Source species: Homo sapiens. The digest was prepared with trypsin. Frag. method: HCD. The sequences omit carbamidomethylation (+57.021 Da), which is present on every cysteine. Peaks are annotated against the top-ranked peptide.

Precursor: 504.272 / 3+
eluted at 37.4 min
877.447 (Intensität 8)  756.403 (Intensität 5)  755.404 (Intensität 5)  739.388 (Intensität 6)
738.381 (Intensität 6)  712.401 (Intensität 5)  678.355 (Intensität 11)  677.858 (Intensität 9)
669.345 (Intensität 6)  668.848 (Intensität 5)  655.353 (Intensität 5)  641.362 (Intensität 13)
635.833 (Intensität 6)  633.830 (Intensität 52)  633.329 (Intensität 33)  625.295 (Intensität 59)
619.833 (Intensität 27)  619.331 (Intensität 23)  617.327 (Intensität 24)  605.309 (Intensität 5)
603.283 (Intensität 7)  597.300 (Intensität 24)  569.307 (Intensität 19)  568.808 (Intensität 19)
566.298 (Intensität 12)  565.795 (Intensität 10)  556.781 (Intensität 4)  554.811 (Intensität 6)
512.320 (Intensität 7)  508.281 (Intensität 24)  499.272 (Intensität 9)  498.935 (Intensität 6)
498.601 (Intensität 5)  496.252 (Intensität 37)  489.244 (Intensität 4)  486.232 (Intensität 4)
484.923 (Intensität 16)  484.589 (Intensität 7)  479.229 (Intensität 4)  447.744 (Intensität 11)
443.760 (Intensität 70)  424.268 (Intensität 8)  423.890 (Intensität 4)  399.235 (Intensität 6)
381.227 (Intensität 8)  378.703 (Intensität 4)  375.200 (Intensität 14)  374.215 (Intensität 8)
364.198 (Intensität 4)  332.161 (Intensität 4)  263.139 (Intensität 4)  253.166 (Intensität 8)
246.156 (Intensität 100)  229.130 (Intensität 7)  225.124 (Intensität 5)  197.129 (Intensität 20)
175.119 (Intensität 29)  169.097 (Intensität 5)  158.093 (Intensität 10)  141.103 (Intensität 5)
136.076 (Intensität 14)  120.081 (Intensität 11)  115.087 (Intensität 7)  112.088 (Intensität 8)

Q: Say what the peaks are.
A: y1+ = 175.119; y2+ = 246.156; y3+ = 375.200; y5+ = 617.327; y7++ = 443.760; y8++ = 508.281; y9++ = 565.795; b2+ = 225.124; b3+ = 381.227; b4+ = 496.252; b5+ = 625.295; b6+ = 738.381; b7++ = 447.744; b9++ = 568.808; b10++ = 633.329; b11++ = 668.848; y1-NH3+ = 158.093; y2-NH3+ = 229.130; y4-H2O+ = 486.232; y6-NH3+ = 756.403; y6-NH3++ = 378.703; y8-H2O++ = 499.272; b3-NH3+ = 364.198; b4-NH3+ = 479.229; b7-NH3+ = 877.447; a2+ = 197.129; a5+ = 597.300; p-NH3+++ = 498.601; internal ELR = 399.235; internal ELRL = 512.320; immonium R-NH3 = 112.088; p-NH3+++ iso1 = 498.935; y9++ iso1 = 566.298; b9++ iso1 = 569.307; b11++ iso1 = 669.345

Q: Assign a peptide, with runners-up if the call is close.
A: [-17.0265]-QLRDELRLEEAR 99%

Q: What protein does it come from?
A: Transcriptional repressor p66-beta (GATAD2B, Q8WXI9), residues 168 to 179.

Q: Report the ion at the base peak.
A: m/z 246.156, ion y2+, the last 2 residues (AR), charge 1+.

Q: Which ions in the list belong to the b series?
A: b2, b3, b4, b5, b6, b7, b9, b10 and b11.

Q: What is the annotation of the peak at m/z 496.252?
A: That peak, m/z 496.252, is b4+: the first 4 residues (QLRD), charge 1+.